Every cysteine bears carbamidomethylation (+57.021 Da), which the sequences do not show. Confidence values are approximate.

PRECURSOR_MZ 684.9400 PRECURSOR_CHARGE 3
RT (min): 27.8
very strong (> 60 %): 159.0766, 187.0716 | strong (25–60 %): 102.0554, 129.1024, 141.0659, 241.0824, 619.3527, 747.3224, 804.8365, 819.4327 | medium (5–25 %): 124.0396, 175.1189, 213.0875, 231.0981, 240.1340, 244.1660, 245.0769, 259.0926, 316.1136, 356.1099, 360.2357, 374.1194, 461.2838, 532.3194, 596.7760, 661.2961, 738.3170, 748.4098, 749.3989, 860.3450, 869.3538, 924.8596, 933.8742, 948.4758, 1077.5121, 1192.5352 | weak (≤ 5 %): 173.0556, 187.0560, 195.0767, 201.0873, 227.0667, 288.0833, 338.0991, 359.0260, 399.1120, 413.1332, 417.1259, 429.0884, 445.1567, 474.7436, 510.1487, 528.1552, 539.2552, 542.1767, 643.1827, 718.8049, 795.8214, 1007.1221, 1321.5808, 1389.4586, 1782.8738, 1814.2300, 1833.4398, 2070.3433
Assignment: GEEEDGDEDEEAESATGKR (confident, 99%)
Protein: Prothymosin alpha (PTMA, P06454) | Protein's organism: Homo sapiens | Measured neutral mass: 2051.798 Da | Stretches of unproven order: G1-E2, A12-E13, G17-K18
Matched peaks: b2+ 187.0716; a2+ 159.0766; imm E 102.0554; y14++ 747.3224; y8+ 819.4327; y15++ 804.8365; internal EE-H2O 241.0824; y6+ 619.3527; internal EE 259.0926; y16++ 869.3538; b3+ 316.1136; y9+ 948.4758; y1+ 175.1189; y17++ 933.8742; y4+ 461.2838; y12++ 661.2961; internal EE-CO 231.0981; y3+ 360.2357; y10+ 1077.5121; y5+ 532.3194; internal ED 245.0769; y11+ 1192.5352; internal EED-H2O 356.1099; y16-H2O++ 860.3450; y11++ 596.7760; internal EED 374.1194; y14-H2O++ 738.3170; internal EDGD 417.1259; y13++ 718.8049; internal DG 173.0556; b4+ 445.1567; y9++ 474.7436; internal DGD 288.0833; y15-H2O++ 795.8214; internal ED-H2O 227.0667; y12+ 1321.5808; b5-H2O+ 542.1767; internal EA 201.0873

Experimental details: The sample is from Homo sapiens. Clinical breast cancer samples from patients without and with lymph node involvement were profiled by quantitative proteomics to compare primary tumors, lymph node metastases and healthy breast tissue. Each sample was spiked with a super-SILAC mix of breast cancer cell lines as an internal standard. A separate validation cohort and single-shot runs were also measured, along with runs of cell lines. Sample conditions: strain: MCF7; material: cell line. The fragments were produced by HCD.